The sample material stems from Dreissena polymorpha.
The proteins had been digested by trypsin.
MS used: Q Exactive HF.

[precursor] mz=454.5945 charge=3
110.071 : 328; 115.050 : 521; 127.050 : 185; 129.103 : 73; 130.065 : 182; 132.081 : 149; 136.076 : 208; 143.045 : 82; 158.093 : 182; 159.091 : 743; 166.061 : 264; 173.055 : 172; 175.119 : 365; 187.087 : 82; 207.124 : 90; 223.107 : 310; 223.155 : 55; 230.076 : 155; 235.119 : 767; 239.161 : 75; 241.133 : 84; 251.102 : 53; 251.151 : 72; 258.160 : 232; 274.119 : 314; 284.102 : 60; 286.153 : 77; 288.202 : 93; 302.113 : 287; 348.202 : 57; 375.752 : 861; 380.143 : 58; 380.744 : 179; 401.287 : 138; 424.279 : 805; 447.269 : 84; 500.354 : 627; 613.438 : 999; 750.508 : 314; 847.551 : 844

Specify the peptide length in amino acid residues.
The peptide is 12 residues long.

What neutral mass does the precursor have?
1360.762 Da, which is the difference m/z − 1.00728 multiplied by 3.

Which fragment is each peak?
mz,ion
175.119,y1
288.202,y2
401.287,y3
500.354,y4
613.438,y5
375.752,y6^2
847.551,y7
424.279,y7^2
115.050,b2
230.076,b3
158.093,y1-NH3
173.055,internal GD
207.124,internal PH-CO
223.155,internal HL-CO
235.119,internal PH
251.151,internal HL
258.160,internal WV-CO
274.119,internal DW-CO
286.153,internal WV
302.113,internal DW
348.202,internal PHL
447.269,internal VPHL
110.071,Imm-H
159.091,Imm-W

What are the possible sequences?
  GGDWVPHLVILR: 0.99

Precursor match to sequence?
Calc. m/z 454.5945, error +0.1 ppm.

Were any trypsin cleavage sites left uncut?
None.

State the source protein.
Actin-related protein 2/3 complex subunit (DPMN_024500, A0A9D4RBN6), residues 84 to 95.

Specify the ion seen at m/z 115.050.
For m/z 115.050, the assignment is b2: the first 2 residues (GG), charge 1+.